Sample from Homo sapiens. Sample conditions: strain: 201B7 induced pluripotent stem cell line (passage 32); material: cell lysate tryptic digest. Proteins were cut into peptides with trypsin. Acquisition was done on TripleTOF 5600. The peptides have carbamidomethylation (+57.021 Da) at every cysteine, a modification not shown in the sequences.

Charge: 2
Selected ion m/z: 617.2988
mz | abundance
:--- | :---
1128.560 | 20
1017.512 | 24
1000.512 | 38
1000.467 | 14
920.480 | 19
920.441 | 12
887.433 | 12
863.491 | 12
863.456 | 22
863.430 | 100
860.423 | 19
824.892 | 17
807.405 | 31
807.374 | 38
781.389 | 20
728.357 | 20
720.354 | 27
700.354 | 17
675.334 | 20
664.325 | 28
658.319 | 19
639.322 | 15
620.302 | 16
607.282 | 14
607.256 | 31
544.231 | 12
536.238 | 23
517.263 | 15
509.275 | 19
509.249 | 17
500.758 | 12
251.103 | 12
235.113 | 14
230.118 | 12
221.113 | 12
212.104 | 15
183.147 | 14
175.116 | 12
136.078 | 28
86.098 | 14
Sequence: DTPLSLACSGGR
Posterior probability: 99%
Mods: only the fixed ones
Molecular formula: C49H84N16O19S
Theoretical neutral mass: 1232.5819 Da
Matched intensity: 20%
Bond coverage: 6 of 11
Fragment assignments:
807.374 y8
607.256 y6
720.354 y7
1017.512 y10
920.480 y9
86.098 Imm-L/I
175.116 y1